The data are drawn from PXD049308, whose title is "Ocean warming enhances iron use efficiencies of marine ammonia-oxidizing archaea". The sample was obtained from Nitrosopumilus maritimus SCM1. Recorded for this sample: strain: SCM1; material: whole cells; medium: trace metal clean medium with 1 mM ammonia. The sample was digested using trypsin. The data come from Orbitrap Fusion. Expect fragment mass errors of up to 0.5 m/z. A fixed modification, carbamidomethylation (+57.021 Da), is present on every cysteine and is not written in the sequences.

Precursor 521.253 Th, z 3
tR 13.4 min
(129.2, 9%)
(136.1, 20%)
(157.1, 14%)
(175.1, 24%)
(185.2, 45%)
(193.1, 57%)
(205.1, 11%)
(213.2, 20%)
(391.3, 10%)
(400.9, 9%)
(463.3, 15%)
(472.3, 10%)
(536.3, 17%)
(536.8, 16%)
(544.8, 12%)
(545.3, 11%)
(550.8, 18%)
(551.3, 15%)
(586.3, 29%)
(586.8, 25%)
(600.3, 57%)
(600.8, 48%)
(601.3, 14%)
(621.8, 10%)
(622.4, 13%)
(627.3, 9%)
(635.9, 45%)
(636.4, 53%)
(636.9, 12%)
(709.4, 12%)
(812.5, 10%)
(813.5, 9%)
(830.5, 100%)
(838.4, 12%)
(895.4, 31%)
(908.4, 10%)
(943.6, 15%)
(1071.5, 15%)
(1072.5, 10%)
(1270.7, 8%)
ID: VGGYSGHHLYQAVSS [high, 90%]
Modified residues: none; Monoisotopic mass: 1560.7321 Da; Protein: Small subunit ribosomal protein S25e (Nmar_0930, A9A2B5); Order not fixed by the main ion series: V1-G2, G3-L9
Marked peaks: 129.2 is a2; 136.1 is immonium Y; 157.1 is b2; 175.1 is y2-H2O; 193.1 is y2; 400.9 is b11+++; 536.3 is b10++; 600.3 is b11++; 635.9 is b12++; 908.4 is b9; 1071.5 is b10; 1072.5 is b10 13C; 1270.7 is b12